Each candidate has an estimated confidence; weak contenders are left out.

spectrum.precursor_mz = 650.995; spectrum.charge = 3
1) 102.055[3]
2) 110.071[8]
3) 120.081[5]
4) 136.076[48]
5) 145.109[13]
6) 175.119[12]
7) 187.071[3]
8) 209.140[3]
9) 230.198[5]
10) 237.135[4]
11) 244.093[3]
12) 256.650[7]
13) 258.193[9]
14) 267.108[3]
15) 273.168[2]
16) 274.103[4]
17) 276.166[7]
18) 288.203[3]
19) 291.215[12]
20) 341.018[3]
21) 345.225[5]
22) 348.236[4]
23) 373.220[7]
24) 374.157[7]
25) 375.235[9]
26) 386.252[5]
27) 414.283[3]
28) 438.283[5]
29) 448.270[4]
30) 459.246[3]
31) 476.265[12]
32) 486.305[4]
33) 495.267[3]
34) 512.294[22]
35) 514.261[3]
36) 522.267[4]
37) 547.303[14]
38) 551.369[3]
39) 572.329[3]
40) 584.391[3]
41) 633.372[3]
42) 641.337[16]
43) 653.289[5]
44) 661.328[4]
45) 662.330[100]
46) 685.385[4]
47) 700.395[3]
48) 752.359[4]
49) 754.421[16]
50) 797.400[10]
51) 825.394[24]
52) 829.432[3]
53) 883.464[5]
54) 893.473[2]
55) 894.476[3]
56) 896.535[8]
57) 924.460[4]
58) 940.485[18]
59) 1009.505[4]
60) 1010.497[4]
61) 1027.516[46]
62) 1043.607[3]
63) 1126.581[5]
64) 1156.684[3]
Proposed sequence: (+144.10)-ISMADYVSGELEHVTR (prob. 99%)
PTMs: an iTRAQ 4-plex tag on the N-terminus
Chemical formula: C81[13C]3H135N22[15N]O28S
Calculated mass: 1949.9639 Da
Share of listed intensity explained: 79%
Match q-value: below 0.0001
Neutral mass: 1949.963 Da
Residues the ladder does not order: none
Matched peaks:
* 175.12 = y1
* 276.17 = y2
* 375.24 = y3
* 512.29 = y4
* 256.65 = y4^2+
* 641.34 = y5
* 754.42 = y6
* 883.46 = y7
* 940.49 = y8
* 1027.52 = y9
* 514.26 = y9^2+
* 1126.58 = y10
* 258.19 = b1
* 345.23 = b2
* 476.27 = b3
* 547.30 = b4
* 662.33 = b5
* 825.39 = b6
* 924.46 = b7
* 495.27 = y4-NH3
* 1009.51 = y9-H2O
* 1010.50 = y9-NH3
* 230.20 = a1
* 448.27 = a3
* 797.40 = a6
* 187.07 = internal AD
* 209.14 = internal HV-CO
* 237.14 = internal HV
* 267.11 = internal EH
* 274.10 = internal SGE
* 102.06 = E immonium
* 110.07 = H immonium
* 136.08 = Y immonium
* 145.11 = intact tag

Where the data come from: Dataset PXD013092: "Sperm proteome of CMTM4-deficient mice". Organism of origin: Mus musculus. Sample conditions: material: sperm; itraq mix: Cmtm4 knockout and wild type. The digestion used trypsin. Instrument of acquisition: Q Exactive.